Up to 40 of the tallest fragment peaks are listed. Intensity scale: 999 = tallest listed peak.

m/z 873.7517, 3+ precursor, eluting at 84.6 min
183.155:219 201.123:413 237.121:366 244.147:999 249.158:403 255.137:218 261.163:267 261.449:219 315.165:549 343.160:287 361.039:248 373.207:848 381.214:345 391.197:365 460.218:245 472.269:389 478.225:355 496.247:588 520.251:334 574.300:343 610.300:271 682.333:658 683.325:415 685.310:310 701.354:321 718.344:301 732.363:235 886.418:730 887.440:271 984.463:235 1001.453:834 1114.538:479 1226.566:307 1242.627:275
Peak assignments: 381.214 -> y3, 496.247 -> y4, 682.333 -> y6, 886.418 -> y8, 1001.453 -> y9, 1114.538 -> y10, 201.123 -> b2, 315.165 -> b3, 478.225 -> b4, 460.218 -> b4-H2O, 391.197 -> internal LNY
Putative peptide: SLNYLETPDSGSIQIDGFSVDFSK
Confidence: probable, 90%
Theoretical neutral mass: 2618.2388 Da
Precursor mass error: -2.1 ppm
Explained intensity: 41%
From protein: Amino acid ABC transporter, ATP-binding protein (SP_1460, A0A0H2UQM8)
Protein positions: 46-69
Taxon: Streptococcus pneumoniae
Order not fixed by the main ion series: S1-L2, L5-Q14, G17-F18, S19-V20, F22-K24

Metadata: Derived from Streptococcus pneumoniae TIGR4. Sample conditions: strain: TIGR4; material: purified 70S ribosome; genotype: wild type; extract: in-gel trypsin digest, three gel slices. Digested with trypsin. The spectra were recorded on Q Exactive HF.